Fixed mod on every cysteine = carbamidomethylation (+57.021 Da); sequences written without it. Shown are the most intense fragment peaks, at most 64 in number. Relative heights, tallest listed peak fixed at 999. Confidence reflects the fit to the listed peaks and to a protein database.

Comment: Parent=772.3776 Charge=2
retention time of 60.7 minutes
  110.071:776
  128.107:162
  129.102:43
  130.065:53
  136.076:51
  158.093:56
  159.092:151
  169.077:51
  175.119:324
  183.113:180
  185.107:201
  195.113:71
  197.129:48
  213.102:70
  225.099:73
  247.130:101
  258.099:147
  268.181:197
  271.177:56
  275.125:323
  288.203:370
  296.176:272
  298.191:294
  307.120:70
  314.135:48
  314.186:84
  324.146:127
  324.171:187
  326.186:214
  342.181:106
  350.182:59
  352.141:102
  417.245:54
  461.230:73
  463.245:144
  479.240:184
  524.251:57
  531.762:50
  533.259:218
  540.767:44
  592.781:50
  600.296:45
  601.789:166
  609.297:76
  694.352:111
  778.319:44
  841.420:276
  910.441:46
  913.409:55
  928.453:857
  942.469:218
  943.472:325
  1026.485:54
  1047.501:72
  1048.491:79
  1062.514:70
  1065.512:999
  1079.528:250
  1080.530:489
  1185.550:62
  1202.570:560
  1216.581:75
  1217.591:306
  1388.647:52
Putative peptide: (ac)-IWHHSFYNELR
Match confidence: 99%
Also possible: none
Mods: acetylation on the N-terminus
Molecular formula: C73H98N20O18
Explained intensity: 61%
Bond coverage: 9 of 10
Residues the ladder does not order: Y7-N8
Assigned peaks: 110.071 [imm H], 128.107 [a1], 136.076 [imm Y], 158.093 [y1-NH3], 159.092 [imm W], 175.119 [y1], 225.099 [int HS], 247.130 [int HH-CO], 271.177 [y2-NH3], 275.125 [int HH], 288.203 [y2], 314.186 [a2], 324.146 [int WH], 324.171 [b2-H2O], 342.181 [b2], 417.245 [y3], 461.230 [b3-H2O], 479.240 [b3], 524.251 [y8-H2O 2+], 533.259 [y8 2+], 592.781 [y9-H2O 2+], 601.789 [y9 2+], 694.352 [y5], 841.420 [y6], 910.441 [y7-H2O], 928.453 [y7], 1047.501 [y8-H2O], 1048.491 [y8-NH3], 1065.512 [y8], 1185.550 [y9-NH3], 1202.570 [y9], 1388.647 [y10]

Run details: Organism of origin: Homo sapiens. Conditions of this sample: clinical group: histologically normal; time: adult; material: prostate; extract: SDS-PAGE gel protein fractionation; method: gel fractionation, LTQ Orbitrap Elite; fraction: 16. Proteolytic enzyme: trypsin. MS2 fragmentation method: HCD.